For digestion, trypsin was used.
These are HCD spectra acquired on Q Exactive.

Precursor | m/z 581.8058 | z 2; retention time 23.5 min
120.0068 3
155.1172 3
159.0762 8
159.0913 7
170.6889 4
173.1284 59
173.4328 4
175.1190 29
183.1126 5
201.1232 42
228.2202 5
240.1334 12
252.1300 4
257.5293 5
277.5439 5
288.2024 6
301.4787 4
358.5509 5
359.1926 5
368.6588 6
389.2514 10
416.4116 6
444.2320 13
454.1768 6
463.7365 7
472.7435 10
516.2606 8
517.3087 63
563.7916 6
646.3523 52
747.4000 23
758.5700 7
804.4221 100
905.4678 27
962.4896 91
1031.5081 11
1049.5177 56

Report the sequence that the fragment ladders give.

The precursor, m/z 581.8058 with charge state 2+, has neutral mass 1161.597 Da.

Series: y; read from: C-terminus; start: water plus a proton (19.018):
y1 175.1190: +156.1012 = R
y2 288.2024: +113.0834 = L/I
y3 389.2514: +101.0490 = T
y? 517.3087: +128.0573 = tentatively Q, or A + G, order unknown
y? 646.3523: +129.0436 = E
y? 747.4000: +101.0477 = T
y? 804.4221: +57.0221 = G
y? 905.4678: +101.0457 = T
y? 962.4896: +57.0218 = G
y? 1049.5177: +87.0281 = S
Beyond the last y ion, up to the whole peptide (MH+): 113.09 = L/I

From the N-terminus, the b series, with one proton (1.007) as its origin:
b2 201.1232: +200.1159 = tentatively L/I + S, or T + V, order unknown
b4 359.1926: +158.0694 = tentatively A + S, or G + T, order unknown

Putting the steps together: LSGTGTE<gap 128.0573>TLR. This is not a full sequence. Read L as L or I.

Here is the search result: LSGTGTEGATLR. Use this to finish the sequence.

The gap of 128.0573 is GA, calculated 128.059.
Calculated mass 1161.599 Da; observed 1161.597 Da.

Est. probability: 0.99
Fragment annotation: y8 804.4221; y10 962.4896; y5 517.3087; a2 173.1284; y11 1049.5177; y6 646.3523; b2 201.1232; y1 175.1190; y9 905.4678; y7 747.4000; y9-H2O^2+ 444.2320; b3-H2O 240.1334; y11-H2O 1031.5081; y10-H2O^2+ 472.7435; y3 389.2514; int GT 159.0762; y11-H2O^2+ 516.2606; y2 288.2024; b4 359.1926; b2-H2O 183.1126